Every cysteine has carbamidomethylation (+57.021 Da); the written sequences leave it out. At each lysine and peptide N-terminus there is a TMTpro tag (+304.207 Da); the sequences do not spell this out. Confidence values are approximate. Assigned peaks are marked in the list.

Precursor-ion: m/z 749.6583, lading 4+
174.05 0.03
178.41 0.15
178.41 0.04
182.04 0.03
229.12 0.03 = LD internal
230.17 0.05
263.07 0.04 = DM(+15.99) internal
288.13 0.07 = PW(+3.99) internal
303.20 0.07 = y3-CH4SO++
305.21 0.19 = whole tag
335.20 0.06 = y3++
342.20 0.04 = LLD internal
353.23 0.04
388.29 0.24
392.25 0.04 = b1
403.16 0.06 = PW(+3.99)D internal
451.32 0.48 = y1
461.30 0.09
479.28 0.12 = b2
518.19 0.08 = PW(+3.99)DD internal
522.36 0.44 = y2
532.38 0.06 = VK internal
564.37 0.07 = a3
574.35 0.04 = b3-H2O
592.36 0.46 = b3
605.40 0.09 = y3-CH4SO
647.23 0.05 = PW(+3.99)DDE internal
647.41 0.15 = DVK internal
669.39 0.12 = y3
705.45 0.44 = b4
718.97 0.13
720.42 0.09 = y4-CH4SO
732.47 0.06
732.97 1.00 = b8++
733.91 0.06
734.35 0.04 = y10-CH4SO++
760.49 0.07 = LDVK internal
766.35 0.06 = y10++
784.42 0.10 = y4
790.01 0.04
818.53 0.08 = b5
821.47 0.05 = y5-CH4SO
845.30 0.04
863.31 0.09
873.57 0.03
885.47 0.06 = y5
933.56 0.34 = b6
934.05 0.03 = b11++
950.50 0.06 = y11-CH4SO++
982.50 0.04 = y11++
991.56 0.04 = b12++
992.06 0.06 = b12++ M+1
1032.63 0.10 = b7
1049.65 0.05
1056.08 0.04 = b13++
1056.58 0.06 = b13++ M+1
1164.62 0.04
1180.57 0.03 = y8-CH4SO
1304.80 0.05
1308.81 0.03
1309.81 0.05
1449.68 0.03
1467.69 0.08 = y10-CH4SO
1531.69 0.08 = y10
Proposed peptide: SSILLDVKPW(+3.99)DDETDM(+15.99)AK
Conf.: probable
PTMs: oxidation to kynurenine on W10 and oxidation on M16
Elemental formula: C113[13C]21H218N24[15N]6O43S
Calculated monoisotopic mass: 2994.6041 Da
Precursor mass error: -0.0 ppm
Matched intensity: 81%
Bond coverage: 15 of 17
Residues the ladder does not order: P9-D11

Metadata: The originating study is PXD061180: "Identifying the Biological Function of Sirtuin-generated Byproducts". Taxon: Homo sapiens. Sample conditions: strain: HCT116; material: cell lysate; extract: soluble fraction after 48-58 °C heat gradient; multiplexed treatments: water control, O-acetyl-ADP-ribose, ADP-ribose, nicotinamide, NAD, AMP (1 mM each). Digested with trypsin. MS instrument: Orbitrap Fusion Lumos | fragmentation: HCD.